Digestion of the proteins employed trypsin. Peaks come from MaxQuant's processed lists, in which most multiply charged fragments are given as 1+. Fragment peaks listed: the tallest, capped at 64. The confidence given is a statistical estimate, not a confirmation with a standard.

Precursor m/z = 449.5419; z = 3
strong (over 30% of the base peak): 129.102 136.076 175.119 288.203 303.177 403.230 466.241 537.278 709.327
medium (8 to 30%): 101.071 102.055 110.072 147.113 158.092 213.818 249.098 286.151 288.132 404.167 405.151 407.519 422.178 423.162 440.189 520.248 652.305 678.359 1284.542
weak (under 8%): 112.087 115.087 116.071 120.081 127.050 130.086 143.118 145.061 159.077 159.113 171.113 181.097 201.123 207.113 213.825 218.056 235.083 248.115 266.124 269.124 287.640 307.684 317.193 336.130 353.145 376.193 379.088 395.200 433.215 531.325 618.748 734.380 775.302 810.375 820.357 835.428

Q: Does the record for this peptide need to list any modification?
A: No.

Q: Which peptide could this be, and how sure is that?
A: {"QHSSPTGDAYQR": "very high"}

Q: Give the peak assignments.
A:
a(1): 101.071
immonium H: 110.072
immonium R-NH3: 112.087
immonium Y: 136.076
y(1)-NH3: 158.092
int(TG): 159.077
y(1): 175.119
b(2)-H2O: 248.115
b(2)-NH3: 249.098
b(2): 266.124
b(5)^2+: 269.124
y(2)-NH3: 286.151
y(2): 303.177
b(3)-NH3: 336.130
b(4)-H2O: 422.178
b(4)-NH3: 423.162
b(4): 440.189
y(3): 466.241
y(4)-NH3: 520.248
y(4): 537.278
y(5): 652.305
y(6): 709.327
y(7): 810.375

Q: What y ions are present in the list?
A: y1, y2, y3, y4, y5, y6 and y7.

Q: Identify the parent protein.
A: Scarecrow-like protein 14 (LOC104216487, A0A1U7V9X2, Nicotiana sylvestris), residues 399 to 410 (not unique: other genes encoding it, 2).